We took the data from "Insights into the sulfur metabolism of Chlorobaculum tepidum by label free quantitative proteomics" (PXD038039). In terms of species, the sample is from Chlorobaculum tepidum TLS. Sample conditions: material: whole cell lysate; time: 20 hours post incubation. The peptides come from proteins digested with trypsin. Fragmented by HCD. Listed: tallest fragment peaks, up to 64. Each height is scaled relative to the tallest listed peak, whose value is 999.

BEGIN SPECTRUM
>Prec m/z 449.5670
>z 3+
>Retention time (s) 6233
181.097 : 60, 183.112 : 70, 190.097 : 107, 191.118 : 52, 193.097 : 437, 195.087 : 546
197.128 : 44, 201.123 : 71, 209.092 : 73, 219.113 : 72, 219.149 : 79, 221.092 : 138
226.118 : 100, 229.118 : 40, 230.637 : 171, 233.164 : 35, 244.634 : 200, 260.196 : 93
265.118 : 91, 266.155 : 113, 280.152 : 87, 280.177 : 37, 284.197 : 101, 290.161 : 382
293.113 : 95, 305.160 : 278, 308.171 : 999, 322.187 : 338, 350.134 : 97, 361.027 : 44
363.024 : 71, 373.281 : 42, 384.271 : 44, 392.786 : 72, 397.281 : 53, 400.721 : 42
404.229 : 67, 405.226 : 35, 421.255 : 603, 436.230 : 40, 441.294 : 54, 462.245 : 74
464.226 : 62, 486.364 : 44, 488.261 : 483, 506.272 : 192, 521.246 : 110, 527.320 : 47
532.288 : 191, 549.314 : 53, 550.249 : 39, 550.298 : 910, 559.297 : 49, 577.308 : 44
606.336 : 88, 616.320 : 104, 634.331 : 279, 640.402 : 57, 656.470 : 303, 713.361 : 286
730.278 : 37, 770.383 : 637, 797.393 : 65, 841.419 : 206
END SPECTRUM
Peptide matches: {"HGIPTAGYEVFR": "secure"}
Chemical formula: C62H91N17O17
Share of listed intensity explained: 77%
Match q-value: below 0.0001
From protein: Phosphoribosylamine--glycine ligase (purD, Q8KBV8)
Protein's organism: Chlorobaculum tepidum
Precursor neutral mass: 1345.679 Da
Residues the ladder does not order: H1-G2, F11-R12
Matched peaks: 322.187 is y2, 421.255 is y3, 550.298 is y4, 713.361 is y5, 770.383 is y6, 841.419 is y7, 195.087 is b2, 308.171 is b3, 405.226 is b4, 506.272 is b5, 577.308 is b6, 634.331 is b7, 797.393 is b8, 305.160 is y2-NH3, 404.229 is y3-NH3, 532.288 is y4-H2O, 290.161 is b3-H2O, 488.261 is b5-H2O, 244.634 is b5-H2O^2, 559.297 is b6-H2O, 280.152 is b6-H2O^2, 616.320 is b7-H2O, 280.177 is a3, 549.314 is a6, 606.336 is a7, 193.097 is internal GY-CO, 201.123 is internal EV-CO, 221.092 is internal GY, 229.118 is internal EV, 265.118 is internal YE-CO, 293.113 is internal YE, 350.134 is internal GYE
Probably co-isolated: DKGLLLLK, charge 2, m/z 450.30; its peaks: 260.196 is y2, 373.281 is y3, 486.364 is y4, 527.320 is b5, 640.402 is b6, 656.470 is y6